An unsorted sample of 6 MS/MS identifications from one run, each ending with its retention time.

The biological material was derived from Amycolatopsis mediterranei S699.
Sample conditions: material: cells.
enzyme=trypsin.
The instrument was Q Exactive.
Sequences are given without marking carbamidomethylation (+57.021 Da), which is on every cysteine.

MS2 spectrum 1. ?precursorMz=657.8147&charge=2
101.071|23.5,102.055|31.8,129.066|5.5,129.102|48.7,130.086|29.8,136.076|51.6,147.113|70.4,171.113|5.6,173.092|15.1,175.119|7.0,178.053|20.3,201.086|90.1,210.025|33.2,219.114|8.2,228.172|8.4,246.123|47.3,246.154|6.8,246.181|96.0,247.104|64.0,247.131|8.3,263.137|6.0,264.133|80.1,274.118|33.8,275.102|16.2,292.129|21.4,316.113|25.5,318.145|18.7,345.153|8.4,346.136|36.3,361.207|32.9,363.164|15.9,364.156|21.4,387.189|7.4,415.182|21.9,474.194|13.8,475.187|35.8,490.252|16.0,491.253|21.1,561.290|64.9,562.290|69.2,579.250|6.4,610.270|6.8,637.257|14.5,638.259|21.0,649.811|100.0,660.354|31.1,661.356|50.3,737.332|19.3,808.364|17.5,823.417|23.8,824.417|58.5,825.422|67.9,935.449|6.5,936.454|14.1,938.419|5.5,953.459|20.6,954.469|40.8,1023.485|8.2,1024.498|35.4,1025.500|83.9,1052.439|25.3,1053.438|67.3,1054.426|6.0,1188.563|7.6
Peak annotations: 147.113 is y1; 246.181 is y2; 361.207 is y3; 490.252 is y4; 561.290 is y5; 660.354 is y6; 823.417 is y7; 292.129 is b2; 363.164 is b3; 129.102 is y1-H2O; 130.086 is y1-NH3; 228.172 is y2-H2O; 274.118 is b2-H2O; 275.102 is b2-NH3; 345.153 is b3-H2O; 346.136 is b3-NH3; 474.194 is b4-H2O; 637.257 is b5-H2O; 101.071 is a1; 264.133 is a2; 316.113 is int. AED; 415.182 is int. VAED; 102.055 is immonium E; 136.076 is immonium Y
Interpretation: QYAEYVAEDVK
ID confidence: secure, 99%
Close rivals: -
RT (min): 40.7

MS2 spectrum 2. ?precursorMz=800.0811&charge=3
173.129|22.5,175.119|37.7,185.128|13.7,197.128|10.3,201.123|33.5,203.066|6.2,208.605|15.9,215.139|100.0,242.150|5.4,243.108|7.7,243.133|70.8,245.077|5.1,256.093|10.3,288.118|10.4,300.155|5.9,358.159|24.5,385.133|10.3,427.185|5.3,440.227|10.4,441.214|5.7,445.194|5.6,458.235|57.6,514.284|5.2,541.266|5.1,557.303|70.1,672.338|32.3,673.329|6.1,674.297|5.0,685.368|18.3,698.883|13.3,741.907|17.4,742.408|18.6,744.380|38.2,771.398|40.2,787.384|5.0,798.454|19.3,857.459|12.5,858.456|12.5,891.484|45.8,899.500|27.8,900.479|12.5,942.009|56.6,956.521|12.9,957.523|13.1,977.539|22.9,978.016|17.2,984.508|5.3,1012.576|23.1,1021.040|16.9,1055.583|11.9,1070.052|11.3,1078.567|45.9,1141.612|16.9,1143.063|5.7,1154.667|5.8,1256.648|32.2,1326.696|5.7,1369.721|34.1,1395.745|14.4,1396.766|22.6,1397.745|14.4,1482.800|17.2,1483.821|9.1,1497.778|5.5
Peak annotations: 175.119 is y1; 458.235 is y4; 557.303 is y5; 672.338 is y6; 771.398 is y7; 899.500 is y8; 1012.576 is y9; 1141.612 is y10; 1256.648 is y11; 1369.721 is y12; 685.368 is y12++; 1482.800 is y13; 741.907 is y13++; 798.454 is y14++; 891.484 is y16++; 942.009 is y17++; 977.539 is y18++; 1021.040 is y19++; 1078.567 is y20++; 1143.063 is y21++; 243.133 is b2; 358.159 is b3; 445.194 is b4; 674.297 is b7; 440.227 is y4-H2O; 441.214 is y4-NH3; 1070.052 is y20-NH3++; 427.185 is b4-H2O; 215.139 is a2; 197.128 is int. VP; 203.066 is int. DS; 245.077 is int. ED; 288.118 is int. TGE; 300.155 is int. GEL; 742.408 is y13++ 13C
Interpretation: LEDSATGELLLDELKVDVPADR
ID confidence: secure, 99%
Close rivals: -
RT (min): 52.9

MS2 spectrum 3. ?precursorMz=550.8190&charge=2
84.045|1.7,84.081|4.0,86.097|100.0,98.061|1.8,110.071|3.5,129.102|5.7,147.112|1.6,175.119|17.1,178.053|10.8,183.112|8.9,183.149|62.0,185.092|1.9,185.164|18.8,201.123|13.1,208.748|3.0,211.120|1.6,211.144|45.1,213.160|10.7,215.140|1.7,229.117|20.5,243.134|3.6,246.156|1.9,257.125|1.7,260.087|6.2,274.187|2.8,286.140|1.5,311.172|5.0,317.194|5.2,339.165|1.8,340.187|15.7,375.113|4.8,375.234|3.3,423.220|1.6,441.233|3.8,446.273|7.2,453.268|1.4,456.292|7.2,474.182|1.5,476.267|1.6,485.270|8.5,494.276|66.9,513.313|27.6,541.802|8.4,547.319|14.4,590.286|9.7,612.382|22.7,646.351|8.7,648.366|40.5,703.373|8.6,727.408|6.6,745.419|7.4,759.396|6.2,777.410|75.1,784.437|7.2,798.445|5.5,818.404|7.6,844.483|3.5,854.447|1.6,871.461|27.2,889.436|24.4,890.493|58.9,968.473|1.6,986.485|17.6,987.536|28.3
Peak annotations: 175.119 is y1; 274.187 is y2; 375.234 is y3; 446.273 is y4; 547.319 is y5; 648.366 is y6; 777.410 is y7; 890.493 is y8; 987.536 is y9; 494.276 is y9++; 211.144 is b2; 453.268 is b4; 759.396 is y7-H2O; 485.270 is y9-H2O++; 183.149 is a2; 183.112 is int. TV-H2O; 201.123 is int. TV; 215.140 is int. LE-CO; 243.134 is int. LE; 340.187 is int. PLE; 441.233 is int. PLET; 84.045 is immonium E-H2O; 86.097 is immonium L/I
Interpretation: IPLETTATVR
ID confidence: secure, 99%
Close rivals: -
Likely co-fragmented peptide: IDSGDVGPLAR/2 at m/z 550.29, with 229.117 is b2; 246.156 is y2; 456.292 is y4; 513.313 is y5; 612.382 is y6; 727.408 is y7; 871.461 is y9; 986.485 is y10
RT (min): 33.7

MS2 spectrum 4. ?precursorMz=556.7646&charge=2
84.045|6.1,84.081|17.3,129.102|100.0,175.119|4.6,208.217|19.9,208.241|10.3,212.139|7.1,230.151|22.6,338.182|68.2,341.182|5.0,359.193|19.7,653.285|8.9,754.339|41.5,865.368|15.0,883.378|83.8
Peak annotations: 175.119 is y1; 338.182 is y2; 653.285 is y5; 754.339 is y6; 883.378 is y7; 230.151 is b2; 359.193 is b3; 865.368 is y7-H2O; 212.139 is b2-H2O; 341.182 is b3-H2O; 84.045 is immonium E-H2O; 84.081 is immonium K-NH3
Interpretation: TKETAEDYR
ID confidence: secure, 99%
Close rivals: -
RT (min): 20.9

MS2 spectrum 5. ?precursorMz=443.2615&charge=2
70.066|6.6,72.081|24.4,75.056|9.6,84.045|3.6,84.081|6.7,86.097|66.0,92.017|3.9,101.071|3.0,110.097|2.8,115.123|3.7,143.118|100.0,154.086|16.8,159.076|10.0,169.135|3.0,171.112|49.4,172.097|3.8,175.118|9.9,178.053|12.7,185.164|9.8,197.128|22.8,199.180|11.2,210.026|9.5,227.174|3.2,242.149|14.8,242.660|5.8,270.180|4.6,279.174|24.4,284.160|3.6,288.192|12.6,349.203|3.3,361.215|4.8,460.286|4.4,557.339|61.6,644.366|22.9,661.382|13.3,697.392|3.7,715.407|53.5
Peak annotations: 175.118 is y1; 361.215 is y3; 460.286 is y4; 557.339 is y5; 279.174 is y5++; 644.366 is y6; 715.407 is y7; 171.112 is b2; 242.149 is b3; 697.392 is y7-H2O; 349.203 is y7-H2O++; 143.118 is a2; 159.076 is int. AS; 169.135 is int. PV-CO; 197.128 is int. PV; 284.160 is int. SPV; 70.066 is immonium P; 72.081 is immonium V; 86.097 is immonium L/I
Interpretation: GIASPVVSR
ID confidence: secure, 99%
Close rivals: -
RT (min): 29.9

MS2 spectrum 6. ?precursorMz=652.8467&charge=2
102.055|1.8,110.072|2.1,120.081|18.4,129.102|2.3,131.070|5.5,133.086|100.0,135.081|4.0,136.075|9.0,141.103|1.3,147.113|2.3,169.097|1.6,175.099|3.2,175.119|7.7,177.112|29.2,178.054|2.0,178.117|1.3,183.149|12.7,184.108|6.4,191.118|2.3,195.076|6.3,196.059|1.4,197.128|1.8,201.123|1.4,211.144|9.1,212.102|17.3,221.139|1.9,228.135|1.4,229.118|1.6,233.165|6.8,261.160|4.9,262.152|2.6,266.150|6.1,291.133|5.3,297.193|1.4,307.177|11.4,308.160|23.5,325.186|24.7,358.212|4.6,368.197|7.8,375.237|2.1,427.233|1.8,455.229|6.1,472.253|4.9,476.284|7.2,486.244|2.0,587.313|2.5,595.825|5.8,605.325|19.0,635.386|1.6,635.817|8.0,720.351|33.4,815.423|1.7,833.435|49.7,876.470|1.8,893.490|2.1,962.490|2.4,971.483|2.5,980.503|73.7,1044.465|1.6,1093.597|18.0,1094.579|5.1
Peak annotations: 175.119 is y1; 262.152 is y2; 375.237 is y3; 476.284 is y4; 605.325 is y5; 720.351 is y6; 833.435 is y7; 980.503 is y8; 1093.597 is y9; 595.825 is y10++; 212.102 is b2; 325.186 is b3; 472.253 is b4; 358.212 is y3-NH3; 587.313 is y5-H2O; 815.423 is y7-H2O; 962.490 is y8-H2O; 195.076 is b2-NH3; 307.177 is b3-H2O; 308.160 is b3-NH3; 455.229 is b4-NH3; 184.108 is a2; 297.193 is a3; 183.149 is int. PL-CO; 201.123 is int. LS; 211.144 is int. PL; 229.118 is int. LD; 233.165 is int. LF-CO; 261.160 is int. LF; 102.055 is immonium E; 120.081 is immonium F
Interpretation: NPLFLDETLSR
ID confidence: secure, 99%
Close rivals: -
RT (min): 46.5